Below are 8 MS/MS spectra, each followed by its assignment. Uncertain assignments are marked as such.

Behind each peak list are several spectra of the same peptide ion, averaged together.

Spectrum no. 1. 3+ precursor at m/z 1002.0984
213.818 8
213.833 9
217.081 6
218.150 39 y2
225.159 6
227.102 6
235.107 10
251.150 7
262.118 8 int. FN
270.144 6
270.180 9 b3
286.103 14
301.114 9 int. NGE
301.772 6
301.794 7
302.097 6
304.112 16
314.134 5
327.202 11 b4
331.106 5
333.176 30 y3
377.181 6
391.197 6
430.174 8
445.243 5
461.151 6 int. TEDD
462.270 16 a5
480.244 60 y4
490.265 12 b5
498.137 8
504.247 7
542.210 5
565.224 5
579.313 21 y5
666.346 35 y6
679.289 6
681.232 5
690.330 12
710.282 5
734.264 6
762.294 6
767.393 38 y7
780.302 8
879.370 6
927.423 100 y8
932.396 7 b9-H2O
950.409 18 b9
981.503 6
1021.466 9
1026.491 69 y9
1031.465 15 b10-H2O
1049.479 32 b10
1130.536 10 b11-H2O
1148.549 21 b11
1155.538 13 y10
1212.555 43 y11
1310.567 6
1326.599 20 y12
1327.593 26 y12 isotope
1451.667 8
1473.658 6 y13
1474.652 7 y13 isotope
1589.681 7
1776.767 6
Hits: {"GVLGYTEDDVVST[Phospho]DFNGEVC[Carbamidomethyl]TSVFDAK": "50%", "GVLGYTEDDVVS[Phospho]TDFNGEVC[Carbamidomethyl]TSVFDAK": "45%"}
Taxon: Escherichia coli

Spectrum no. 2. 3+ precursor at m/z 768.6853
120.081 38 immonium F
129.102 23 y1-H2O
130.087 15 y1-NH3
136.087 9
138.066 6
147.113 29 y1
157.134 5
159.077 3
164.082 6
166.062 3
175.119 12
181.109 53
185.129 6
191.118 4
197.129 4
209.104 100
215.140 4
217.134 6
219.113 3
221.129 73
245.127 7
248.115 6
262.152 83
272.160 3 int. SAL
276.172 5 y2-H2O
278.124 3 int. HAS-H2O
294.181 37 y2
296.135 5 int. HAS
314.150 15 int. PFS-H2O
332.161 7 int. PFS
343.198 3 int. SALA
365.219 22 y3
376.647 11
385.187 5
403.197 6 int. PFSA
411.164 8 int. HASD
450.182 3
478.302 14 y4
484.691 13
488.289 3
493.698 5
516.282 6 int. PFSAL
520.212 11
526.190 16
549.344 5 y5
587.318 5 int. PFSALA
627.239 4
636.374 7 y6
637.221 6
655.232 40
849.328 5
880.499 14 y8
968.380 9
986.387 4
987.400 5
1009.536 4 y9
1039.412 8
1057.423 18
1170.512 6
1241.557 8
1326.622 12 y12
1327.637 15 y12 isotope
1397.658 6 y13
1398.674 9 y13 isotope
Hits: {"[Succinyl]-DTPAERHASDDEPFSALAFK": "99%"}
Taxon: Escherichia coli; Stretches of unproven order: D1-H7, S9-D11, P13-F14

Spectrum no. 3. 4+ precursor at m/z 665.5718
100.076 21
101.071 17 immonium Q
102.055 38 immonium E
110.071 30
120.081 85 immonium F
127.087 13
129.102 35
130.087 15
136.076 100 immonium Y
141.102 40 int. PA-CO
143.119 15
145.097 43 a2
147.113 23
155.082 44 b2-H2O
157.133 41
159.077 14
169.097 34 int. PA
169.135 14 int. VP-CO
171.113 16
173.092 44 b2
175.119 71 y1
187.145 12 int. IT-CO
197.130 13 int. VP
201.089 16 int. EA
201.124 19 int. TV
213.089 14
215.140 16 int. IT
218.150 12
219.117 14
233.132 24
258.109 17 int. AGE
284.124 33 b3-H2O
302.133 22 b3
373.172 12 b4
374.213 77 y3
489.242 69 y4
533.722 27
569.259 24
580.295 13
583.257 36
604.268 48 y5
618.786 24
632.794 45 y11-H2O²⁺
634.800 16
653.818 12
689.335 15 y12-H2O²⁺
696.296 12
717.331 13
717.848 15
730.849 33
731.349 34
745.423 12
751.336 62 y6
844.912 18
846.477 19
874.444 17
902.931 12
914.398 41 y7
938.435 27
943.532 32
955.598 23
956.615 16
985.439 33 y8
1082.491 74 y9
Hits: {"ATEALAGELDGVVITVPAYFDDAQR and a potassium ion in place of a proton (+37.956 Da), position not fixed by the fragments": "90%"}
Taxon: Escherichia coli

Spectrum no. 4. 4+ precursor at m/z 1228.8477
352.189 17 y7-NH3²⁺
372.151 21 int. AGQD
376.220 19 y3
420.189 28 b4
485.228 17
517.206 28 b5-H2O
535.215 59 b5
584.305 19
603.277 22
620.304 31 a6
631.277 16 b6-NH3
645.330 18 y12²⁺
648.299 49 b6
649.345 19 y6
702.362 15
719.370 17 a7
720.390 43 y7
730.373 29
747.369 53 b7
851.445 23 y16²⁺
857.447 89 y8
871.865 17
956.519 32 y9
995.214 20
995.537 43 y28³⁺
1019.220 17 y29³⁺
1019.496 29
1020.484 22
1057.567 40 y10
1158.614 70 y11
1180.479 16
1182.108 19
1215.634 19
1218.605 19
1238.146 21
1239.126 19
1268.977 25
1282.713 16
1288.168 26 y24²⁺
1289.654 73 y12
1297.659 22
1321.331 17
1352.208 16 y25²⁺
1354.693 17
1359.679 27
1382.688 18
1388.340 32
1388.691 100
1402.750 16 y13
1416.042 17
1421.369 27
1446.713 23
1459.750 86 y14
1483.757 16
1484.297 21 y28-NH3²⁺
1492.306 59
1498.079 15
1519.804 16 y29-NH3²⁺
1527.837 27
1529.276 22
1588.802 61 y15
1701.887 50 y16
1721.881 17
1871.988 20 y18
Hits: {"YAGQDIVSN[Deamidated]ASC[Carbamidomethyl]TTN[Deamidated]C[Carbamidomethyl]LAPLAKVIN[Deamidated]DNFGIIEGLMTTVHATTATQK": "35%", "YAGQDIVSN[Deamidated]ASC[Carbamidomethyl]TTN[Deamidated]C[Carbamidomethyl]LAPLAKVINDN[Deamidated]FGIIEGLMTTVHATTATQK": "35%", "YAGQDIVSNASC[Carbamidomethyl]TTN[Deamidated]C[Carbamidomethyl]LAPLAKVIN[Deamidated]DN[Deamidated]FGIIEGLMTTVHATTATQK": "15%", "YAGQDIVSN[Deamidated]ASC[Carbamidomethyl]TTNC[Carbamidomethyl]LAPLAKVIN[Deamidated]DN[Deamidated]FGIIEGLMTTVHATTATQK": "10%"}
Taxon: Escherichia coli

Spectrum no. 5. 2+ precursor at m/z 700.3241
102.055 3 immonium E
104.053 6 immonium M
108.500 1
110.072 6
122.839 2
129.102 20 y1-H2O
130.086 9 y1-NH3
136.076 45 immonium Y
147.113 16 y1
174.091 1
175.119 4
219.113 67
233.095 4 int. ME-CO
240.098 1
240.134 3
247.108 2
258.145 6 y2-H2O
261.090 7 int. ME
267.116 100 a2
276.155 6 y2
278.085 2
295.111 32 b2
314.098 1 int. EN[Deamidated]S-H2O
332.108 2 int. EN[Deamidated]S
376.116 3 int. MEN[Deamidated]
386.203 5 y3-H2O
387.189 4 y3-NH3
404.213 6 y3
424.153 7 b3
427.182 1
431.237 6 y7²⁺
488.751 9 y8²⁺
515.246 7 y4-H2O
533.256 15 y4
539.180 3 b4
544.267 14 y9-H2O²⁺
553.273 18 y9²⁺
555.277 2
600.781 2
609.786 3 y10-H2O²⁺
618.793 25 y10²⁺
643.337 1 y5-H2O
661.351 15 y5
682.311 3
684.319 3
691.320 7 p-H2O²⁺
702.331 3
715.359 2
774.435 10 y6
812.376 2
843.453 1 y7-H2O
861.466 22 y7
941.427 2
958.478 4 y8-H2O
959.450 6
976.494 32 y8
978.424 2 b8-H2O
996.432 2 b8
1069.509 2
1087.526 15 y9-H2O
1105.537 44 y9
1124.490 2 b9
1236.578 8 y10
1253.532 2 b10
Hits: {"YMEN[Deamidated]SLKEQEK": "99%"}
Taxon: Escherichia coli; Stretches of unproven order: none

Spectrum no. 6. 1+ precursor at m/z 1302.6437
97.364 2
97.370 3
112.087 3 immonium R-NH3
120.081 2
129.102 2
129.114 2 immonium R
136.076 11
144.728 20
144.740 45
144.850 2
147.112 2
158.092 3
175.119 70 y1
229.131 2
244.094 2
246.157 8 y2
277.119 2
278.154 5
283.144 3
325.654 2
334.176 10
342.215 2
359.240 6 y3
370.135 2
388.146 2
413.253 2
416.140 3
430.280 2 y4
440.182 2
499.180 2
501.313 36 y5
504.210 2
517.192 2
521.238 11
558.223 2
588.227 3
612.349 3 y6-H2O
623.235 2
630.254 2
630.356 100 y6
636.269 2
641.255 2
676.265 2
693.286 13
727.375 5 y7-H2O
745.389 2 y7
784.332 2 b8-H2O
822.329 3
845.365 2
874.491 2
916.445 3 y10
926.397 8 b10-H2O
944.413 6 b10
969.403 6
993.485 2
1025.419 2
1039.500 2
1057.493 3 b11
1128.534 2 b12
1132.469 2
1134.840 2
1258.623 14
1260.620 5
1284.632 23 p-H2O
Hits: {"VWTGGGDEAALAR": "99%"}
Taxon: Escherichia coli; Stretches of unproven order: V1-T3

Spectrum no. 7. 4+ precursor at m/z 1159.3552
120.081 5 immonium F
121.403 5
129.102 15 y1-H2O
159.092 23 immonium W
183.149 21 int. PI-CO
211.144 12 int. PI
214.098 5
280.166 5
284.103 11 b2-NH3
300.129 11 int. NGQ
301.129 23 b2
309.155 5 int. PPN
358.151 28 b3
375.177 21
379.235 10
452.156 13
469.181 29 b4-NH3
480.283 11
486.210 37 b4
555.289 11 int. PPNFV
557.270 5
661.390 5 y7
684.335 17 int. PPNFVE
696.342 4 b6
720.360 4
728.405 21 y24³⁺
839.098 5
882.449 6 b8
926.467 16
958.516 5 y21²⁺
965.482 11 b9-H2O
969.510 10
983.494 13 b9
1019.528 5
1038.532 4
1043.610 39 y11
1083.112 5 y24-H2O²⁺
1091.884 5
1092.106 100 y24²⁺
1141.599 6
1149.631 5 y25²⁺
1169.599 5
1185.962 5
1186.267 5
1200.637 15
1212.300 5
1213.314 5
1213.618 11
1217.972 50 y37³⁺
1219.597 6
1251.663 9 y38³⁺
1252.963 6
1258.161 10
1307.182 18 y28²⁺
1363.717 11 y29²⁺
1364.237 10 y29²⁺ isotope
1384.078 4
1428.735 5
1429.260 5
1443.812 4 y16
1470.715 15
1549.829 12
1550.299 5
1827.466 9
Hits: {"WNGQPISVTPPNFVELEIVDTDPGLKGDTAGTGGKPATLSTGAVVK": "90%"}
Taxon: Escherichia coli; Stretches of unproven order: W1-N2, P5-I6, S7-V8, P10-E17, V19-T21, P23-L25, K26-A30, G31-K35, P36-L39, S40-K46

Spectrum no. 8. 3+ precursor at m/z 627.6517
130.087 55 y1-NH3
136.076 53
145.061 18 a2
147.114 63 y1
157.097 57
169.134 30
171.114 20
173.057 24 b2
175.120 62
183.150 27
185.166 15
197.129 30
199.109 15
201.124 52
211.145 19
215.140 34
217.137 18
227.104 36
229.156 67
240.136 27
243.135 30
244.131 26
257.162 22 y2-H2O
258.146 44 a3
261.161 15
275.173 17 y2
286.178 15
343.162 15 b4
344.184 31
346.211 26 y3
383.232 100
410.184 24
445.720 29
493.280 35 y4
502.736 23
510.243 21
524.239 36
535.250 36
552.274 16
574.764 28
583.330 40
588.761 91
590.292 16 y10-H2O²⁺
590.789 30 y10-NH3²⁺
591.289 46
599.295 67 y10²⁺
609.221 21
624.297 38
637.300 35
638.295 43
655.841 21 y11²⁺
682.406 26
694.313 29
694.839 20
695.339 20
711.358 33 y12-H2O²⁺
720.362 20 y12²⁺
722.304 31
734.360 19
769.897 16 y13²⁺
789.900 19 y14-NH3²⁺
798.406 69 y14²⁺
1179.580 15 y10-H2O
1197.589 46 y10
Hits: {"GDLGVEIPVEEVIFAQK and a potassium ion in place of a proton (+37.956 Da), position not fixed by the fragments": "99%"}
Taxon: Escherichia coli

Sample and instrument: Species sampled: Escherichia coli. Fragmentation used: HCD.